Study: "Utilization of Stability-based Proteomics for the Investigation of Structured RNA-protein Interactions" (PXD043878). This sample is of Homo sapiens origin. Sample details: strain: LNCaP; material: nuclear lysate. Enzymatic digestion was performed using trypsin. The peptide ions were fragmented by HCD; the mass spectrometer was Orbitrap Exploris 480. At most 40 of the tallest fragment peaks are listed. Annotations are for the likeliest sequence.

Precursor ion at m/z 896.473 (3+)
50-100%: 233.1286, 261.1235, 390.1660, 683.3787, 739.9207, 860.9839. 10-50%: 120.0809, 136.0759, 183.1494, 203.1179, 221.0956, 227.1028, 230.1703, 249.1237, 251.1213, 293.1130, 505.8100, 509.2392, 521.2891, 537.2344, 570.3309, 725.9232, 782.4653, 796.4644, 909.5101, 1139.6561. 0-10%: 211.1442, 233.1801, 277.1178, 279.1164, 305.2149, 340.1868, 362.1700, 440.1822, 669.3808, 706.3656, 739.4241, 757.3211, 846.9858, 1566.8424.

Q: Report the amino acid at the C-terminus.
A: It is alanine (A).

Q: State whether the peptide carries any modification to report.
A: Yes, the peptide is modified: a TMTpro tag on the N-terminus, deamidation on N2 and a TMTpro tag on K4.

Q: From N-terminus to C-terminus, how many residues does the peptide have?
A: The peptide is 18 residues long.

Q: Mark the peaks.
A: 221.10 y2 +MA | 757.32 y6 | 521.29 b2 +[+304.2071]-TN[+0.9840] | 505.81 b4^2+ +GK[+304.2071] | 1139.66 b5 +E | 570.33 b5^2+ | 683.38 b7^2+ +PE | 739.92 b8^2+ +L | 796.46 b9^2+ +L | 860.98 b10^2+ +E | 909.51 b11^2+ +P | 183.15 internal-PI-28 | 211.14 internal-PI | 227.10 internal-EP | 233.13 internal-PY-28 | 249.12 internal-EF-28 | 251.12 internal-FM-28 | 261.12 internal-PY | 277.12 internal-EF | 279.12 internal-FM | 293.11 internal-YE | 340.19 internal-PEL | 390.17 internal-PYE | 440.18 internal-YEF | 537.23 internal-PYEF | 120.08 imm F | 136.08 imm Y | 305.21 cleaved tag

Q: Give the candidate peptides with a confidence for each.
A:
#1 [+304.2071]-TN[+0.9840]GK[+304.2071]EPELLEPIPYEFMA, 98%

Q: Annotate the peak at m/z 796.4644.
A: m/z 796.4644: b9^2+, the first 9 residues (TNGKEPELL), charge 2+.

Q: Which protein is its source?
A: Large ribosomal subunit protein eL21 (RPL21, P46778), residues 143 to 160.